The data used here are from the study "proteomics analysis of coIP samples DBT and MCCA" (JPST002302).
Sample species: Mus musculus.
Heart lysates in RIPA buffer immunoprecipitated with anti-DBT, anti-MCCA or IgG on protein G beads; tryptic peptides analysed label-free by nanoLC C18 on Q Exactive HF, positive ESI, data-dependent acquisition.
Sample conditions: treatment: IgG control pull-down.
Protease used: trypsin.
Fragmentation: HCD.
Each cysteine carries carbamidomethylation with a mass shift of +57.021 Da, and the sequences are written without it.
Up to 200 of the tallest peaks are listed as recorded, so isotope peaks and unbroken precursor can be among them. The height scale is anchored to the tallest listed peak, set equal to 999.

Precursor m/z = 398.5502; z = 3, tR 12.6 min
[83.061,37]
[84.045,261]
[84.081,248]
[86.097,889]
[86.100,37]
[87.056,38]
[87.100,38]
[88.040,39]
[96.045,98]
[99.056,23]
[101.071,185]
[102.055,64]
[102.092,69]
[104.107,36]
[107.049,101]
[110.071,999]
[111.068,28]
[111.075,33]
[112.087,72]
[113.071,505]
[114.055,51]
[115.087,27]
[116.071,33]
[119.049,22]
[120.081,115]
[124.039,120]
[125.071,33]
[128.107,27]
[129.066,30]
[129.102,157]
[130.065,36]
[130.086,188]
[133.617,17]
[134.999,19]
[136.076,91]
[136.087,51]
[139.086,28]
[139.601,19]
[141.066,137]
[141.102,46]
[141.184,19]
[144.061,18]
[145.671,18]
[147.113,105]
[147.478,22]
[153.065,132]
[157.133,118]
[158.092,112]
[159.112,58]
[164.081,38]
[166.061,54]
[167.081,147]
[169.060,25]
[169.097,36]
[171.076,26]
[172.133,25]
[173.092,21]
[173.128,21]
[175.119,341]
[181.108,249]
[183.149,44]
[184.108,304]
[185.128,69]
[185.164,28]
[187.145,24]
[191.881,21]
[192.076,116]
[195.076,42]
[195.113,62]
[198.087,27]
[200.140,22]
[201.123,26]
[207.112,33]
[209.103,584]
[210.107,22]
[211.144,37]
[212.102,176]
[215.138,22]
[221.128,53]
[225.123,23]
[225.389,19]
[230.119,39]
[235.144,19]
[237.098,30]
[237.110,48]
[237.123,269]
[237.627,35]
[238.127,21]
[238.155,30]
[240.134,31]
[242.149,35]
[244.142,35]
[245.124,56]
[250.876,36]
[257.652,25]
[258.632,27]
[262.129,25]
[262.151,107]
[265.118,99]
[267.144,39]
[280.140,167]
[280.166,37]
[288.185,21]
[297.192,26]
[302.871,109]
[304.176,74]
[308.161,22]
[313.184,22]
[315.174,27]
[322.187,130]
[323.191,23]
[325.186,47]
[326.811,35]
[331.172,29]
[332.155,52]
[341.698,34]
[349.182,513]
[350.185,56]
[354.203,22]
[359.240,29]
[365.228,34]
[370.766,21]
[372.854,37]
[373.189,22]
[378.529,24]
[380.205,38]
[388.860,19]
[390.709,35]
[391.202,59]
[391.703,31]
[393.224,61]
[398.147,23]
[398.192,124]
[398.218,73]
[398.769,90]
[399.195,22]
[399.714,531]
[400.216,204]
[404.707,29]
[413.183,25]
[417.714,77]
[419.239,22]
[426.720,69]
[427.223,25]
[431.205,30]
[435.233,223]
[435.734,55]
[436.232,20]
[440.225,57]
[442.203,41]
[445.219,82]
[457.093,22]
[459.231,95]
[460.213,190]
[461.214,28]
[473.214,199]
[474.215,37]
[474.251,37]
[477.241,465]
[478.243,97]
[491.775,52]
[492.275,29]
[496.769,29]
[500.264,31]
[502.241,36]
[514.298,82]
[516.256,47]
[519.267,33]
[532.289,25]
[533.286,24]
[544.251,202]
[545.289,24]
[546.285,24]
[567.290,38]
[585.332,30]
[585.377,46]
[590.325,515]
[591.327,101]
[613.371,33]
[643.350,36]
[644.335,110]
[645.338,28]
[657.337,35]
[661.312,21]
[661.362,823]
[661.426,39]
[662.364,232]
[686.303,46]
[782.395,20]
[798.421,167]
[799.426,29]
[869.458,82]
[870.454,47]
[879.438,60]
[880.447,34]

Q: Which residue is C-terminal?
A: R, arginine.

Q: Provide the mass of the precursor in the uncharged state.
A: Taking the proton mass 1.00728 off the m/z and then multiplying by 3 gives 1192.629 Da.

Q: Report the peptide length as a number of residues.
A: Peptide length = 11 residues.

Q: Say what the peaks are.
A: y1 = 175.119, y2 = 262.151, y3 = 349.182, y4 = 477.241, y5 = 590.325, y6 = 661.362, y7 = 798.421, y8 = 869.458, y8++ = 435.233, y9++ = 491.775, b1 = 141.066, b2 = 212.102, b3 = 325.186, b5 = 533.286, b5++ = 267.144, y1-NH3 = 158.092, y2-H2O = 244.142, y2-NH3 = 245.124, y3-H2O = 331.172, y3-NH3 = 332.155, y4-H2O = 459.231, y4-NH3 = 460.213, y4-H2O++ = 230.119, y6-H2O = 643.350, y6-NH3 = 644.335, y7-H2O++ = 390.709, y7-NH3++ = 391.202, y8-NH3++ = 426.720, b2-NH3 = 195.076, b3-NH3 = 308.161, b5-NH3 = 516.256, b5-NH3++ = 258.632, a1 = 113.071, a2 = 184.108, a3 = 297.192, internal AL-CO = 157.133, internal AH-CO = 181.108, internal AL = 185.128, internal AH = 209.103, internal LQ = 242.149, internal AHA = 280.140, internal ALQ = 313.184, internal LAH = 322.187, internal ALAH = 393.224, internal ALQS = 400.216, imm. Q-NH3 = 84.045, imm. L/I = 86.097, imm. N = 87.056, imm. Q = 101.071, imm. H = 110.071, imm. R-NH3 = 112.087, imm. L/I isotope = 87.100, imm. H isotope = 111.075, internal AH isotope = 210.107, internal LAH isotope = 323.191, y3 isotope = 350.185, y7-NH3++ isotope = 391.703, y8-NH3++ isotope = 427.223, y8++ isotope = 435.734, y8++ 2nd isotope = 436.232, y4-NH3 isotope = 461.214, y4 isotope = 478.243, y9++ isotope = 492.275, y5 isotope = 591.327, y6-NH3 isotope = 645.338, y6 isotope = 662.364, y7 isotope = 799.426, y8 isotope = 870.454

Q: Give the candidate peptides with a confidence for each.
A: [Delta:H(2)C(2)]-NALAHALQSSR
Estimated confidence: 85%
Alternative assignments: something else 15%

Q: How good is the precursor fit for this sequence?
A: Theoretical m/z 398.5510; mass error -2.1 ppm.